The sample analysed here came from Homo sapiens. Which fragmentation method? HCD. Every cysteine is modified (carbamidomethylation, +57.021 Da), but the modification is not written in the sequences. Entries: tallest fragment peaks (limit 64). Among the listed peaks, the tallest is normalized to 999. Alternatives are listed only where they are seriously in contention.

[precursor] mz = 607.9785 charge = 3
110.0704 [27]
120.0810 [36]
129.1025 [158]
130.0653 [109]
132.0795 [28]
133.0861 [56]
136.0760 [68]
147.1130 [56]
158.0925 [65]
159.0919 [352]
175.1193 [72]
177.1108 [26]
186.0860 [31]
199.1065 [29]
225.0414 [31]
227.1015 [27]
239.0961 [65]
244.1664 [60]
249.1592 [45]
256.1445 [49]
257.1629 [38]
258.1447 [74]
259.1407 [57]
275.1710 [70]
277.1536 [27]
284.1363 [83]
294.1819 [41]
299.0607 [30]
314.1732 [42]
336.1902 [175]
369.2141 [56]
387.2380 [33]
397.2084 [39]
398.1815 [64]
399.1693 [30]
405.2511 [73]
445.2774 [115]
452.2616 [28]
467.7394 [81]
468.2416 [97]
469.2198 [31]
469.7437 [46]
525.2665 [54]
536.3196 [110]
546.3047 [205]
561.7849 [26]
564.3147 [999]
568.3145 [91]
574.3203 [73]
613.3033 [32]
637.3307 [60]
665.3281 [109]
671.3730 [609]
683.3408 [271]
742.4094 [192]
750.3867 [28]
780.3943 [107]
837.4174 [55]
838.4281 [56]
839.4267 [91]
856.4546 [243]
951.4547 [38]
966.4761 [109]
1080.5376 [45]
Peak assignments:
ion	m/z
y6	671.3730
immonium W	159.0919
b5	683.3408
y8	856.4546
y7	742.4094
y6 2+	336.1902
y1-H2O	129.1025
y4	445.2774
b5-H2O	665.3281
b7	966.4761
b6	780.3943
y8-NH3	839.4267
b4	568.3145
y2-NH3	258.1447
y5	574.3203
b3	405.2511
y2	275.1710
immonium Y	136.0760
NA-CO internal	158.0925
PWN internal	398.1815
y1	147.1130
PEGIQ internal	525.2665
YI-CO internal	249.1592
PEGI internal	397.2084
y2-H2O	257.1629
b3-H2O	387.2380
NA internal	186.0860
PWNA internal	469.2198
DPW internal	399.1693
PE-CO internal	199.1065
PE internal	227.1015
YI internal	277.1536
y10-NH3 2+	561.7849
Candidate: KYIYDPWNAPEGIQK, probability 99%
Mods: none; Elemental formula: C86H124N20O24; Monoisotopic mass: 1820.9097 Da; Precursor mass error: +2.2 ppm; Share of listed intensity explained: 57%; Bond coverage: 11 of 14; Protein: Cryptochrome-1 (CRY1, Q16526); Residues: 442-456